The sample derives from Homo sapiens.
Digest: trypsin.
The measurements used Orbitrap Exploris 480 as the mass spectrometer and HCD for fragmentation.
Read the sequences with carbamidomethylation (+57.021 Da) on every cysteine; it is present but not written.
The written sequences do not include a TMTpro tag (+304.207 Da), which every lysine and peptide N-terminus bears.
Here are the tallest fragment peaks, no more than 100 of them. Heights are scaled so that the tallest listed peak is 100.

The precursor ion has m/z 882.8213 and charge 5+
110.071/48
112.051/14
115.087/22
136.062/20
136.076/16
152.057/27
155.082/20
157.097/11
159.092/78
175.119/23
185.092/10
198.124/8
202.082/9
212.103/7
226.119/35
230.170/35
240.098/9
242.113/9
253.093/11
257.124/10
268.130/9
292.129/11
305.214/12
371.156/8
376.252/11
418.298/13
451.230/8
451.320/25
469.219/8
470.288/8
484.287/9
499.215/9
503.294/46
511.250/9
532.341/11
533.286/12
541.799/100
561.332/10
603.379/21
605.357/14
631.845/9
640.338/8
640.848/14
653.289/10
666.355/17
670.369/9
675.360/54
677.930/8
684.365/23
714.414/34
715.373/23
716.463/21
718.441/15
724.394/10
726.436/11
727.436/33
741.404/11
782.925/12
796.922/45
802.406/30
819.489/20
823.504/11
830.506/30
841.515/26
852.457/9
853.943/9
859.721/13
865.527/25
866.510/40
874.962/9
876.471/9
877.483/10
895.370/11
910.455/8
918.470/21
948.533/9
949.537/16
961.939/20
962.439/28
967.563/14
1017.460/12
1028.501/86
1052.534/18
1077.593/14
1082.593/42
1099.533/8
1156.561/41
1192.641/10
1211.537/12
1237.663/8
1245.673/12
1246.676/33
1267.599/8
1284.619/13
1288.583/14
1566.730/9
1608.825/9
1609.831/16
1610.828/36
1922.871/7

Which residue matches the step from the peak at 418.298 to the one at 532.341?
The gap comes to 114.043. The residue that fits is asparagine (N), residue mass 114.043.

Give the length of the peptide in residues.
Its length is 39 residues.

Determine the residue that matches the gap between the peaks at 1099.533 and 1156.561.
That is a gap of 57.028, so it matches glycine (G) (residue mass 57.021).

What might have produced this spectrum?
LNALNHDPTSPQWGPGPSGEQPMEGSHQGAPESPDSLQR, 99%

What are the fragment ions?
175.119 is y1; 503.294 is y4; 715.373 is y6; 802.406 is y7; 1028.501 is y9; 1099.533 is y10; 1156.561 is y11; 1284.619 is y12; 1922.871 is y18; 961.939 is y18^2; 418.298 is b1; 532.341 is b2; 603.379 is b3; 716.463 is b4; 830.506 is b5; 967.563 is b6; 484.287 is b6^2; 1082.593 is b7; 541.799 is b7^2; 640.848 is b9^2; 684.365 is b10^2; 796.922 is b12^2; 918.470 is b14^2; 1267.599 is y12-NH3; 1017.460 is y19-NH3^2; 533.286 is b7-NH3^2; 631.845 is b9-H2O^2; 675.360 is b10-H2O^2; 155.082 is internal GP; 157.097 is internal SP-CO; 185.092 is internal SP; 198.124 is internal PQ-CO; 212.103 is internal GPG; 226.119 is internal PQ; 242.113 is internal GPS; 253.093 is internal HD; 257.124 is internal QGA; 371.156 is internal PSGE; 469.219 is internal PQWG; 499.215 is internal PSGEQ; 511.250 is internal PTSPQ; 110.071 is Imm-H; 159.092 is Imm-W; 305.214 is intact tag; 962.439 is y18^2+i

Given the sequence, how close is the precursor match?
Theoretical m/z = 882.8211, thus error = +0.2 ppm.

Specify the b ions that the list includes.
b1, b2, b3, b4, b5, b6, b7, b9, b10, b12 and b14.